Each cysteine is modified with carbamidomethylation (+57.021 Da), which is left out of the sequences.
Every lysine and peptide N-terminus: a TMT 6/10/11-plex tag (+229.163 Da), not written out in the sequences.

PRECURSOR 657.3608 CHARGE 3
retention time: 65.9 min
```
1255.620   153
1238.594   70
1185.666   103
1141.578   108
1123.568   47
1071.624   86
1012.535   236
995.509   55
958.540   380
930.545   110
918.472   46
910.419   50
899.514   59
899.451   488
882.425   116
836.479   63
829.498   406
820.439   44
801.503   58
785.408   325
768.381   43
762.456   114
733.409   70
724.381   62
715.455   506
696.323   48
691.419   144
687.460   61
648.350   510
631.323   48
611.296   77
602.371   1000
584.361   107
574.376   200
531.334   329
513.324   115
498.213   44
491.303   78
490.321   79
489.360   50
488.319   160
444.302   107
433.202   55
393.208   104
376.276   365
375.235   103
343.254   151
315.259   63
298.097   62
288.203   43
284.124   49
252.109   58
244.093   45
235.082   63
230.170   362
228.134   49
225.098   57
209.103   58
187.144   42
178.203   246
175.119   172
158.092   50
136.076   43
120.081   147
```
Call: LTSAINELNHCLSLR (prob. 0.99)
PTMs: only the fixed ones; Share of listed intensity explained: 77%; Backbone bonds with an ion: 14 of 14; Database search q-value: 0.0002; Neutral mass: 1969.061 Da
Ion assignments: 158.092 -> y1-NH3 | 175.119 -> y1 | 228.134 -> int. IN | 230.170 -> whole tag | 244.093 -> int. NE | 252.109 -> int. NH | 288.203 -> y2 | 298.097 -> int. HC | 315.259 -> a1 | 343.254 -> b1 | 375.235 -> y3 | 393.208 -> y6^2 | 444.302 -> b2 | 488.319 -> y4 | 498.213 -> int. HCLS | 513.324 -> b3-H2O | 531.334 -> b3 | 574.376 -> a4 | 584.361 -> b4-H2O | 602.371 -> b4 | 631.323 -> y5-NH3 | 648.350 -> y5 | 687.460 -> a5 | 715.455 -> b5 | 768.381 -> y6-NH3 | 785.408 -> y6 | 801.503 -> a6 | 829.498 -> b6 | 882.425 -> y7-NH3 | 899.451 -> y7 | 930.545 -> a7 | 958.540 -> b7 | 995.509 -> y8-NH3 | 1012.535 -> y8 | 1071.624 -> b8 | 1123.568 -> y9-H2O | 1141.578 -> y9 | 1185.666 -> b9 | 1238.594 -> y10-NH3 | 1255.620 -> y10

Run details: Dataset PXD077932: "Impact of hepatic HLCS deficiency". Organism(s): Mus musculus. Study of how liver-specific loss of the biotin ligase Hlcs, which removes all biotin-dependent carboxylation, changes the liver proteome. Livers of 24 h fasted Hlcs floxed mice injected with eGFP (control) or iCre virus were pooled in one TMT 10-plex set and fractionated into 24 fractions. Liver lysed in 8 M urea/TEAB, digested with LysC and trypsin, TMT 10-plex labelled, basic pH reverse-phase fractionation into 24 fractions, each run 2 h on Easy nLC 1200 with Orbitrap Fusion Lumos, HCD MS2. The peptides come from proteins digested with trypsin. Tandem mass spectra were obtained on Orbitrap Fusion Lumos by means of HCD fragmentation.